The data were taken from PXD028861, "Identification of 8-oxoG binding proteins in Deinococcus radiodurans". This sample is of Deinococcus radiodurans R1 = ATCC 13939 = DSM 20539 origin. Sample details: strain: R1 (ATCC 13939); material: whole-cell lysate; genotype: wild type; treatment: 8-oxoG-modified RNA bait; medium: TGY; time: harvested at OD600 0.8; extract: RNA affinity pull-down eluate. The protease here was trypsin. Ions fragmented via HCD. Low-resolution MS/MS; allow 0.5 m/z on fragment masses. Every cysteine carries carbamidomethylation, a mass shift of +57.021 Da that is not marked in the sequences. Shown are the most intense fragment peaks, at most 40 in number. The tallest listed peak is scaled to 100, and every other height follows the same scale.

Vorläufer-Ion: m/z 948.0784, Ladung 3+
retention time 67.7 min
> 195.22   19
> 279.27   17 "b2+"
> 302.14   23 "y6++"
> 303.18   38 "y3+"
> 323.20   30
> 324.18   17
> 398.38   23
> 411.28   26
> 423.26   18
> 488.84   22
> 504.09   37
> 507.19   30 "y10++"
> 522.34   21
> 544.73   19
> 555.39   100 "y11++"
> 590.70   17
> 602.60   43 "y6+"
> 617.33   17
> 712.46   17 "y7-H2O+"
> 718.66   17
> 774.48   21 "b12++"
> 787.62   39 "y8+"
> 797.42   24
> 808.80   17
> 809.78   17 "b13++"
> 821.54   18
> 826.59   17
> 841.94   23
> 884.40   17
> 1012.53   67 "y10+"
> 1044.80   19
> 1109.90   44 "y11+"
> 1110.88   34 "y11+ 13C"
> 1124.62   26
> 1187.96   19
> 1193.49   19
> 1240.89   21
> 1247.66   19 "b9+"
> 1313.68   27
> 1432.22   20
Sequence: YDVYCYDMHNDAADPPQGQVTVAGR
Confidence: 90%
Competing matches: none in contention
Modifications: only the fixed ones
Formula: C121H176N34O42S2
Matched intensity: 48%
Backbone bonds with an ion: 9 of 24
From protein: Uncharacterized protein (DR_B0089, Q9RZN4)
Measured neutral mass: 2841.213 Da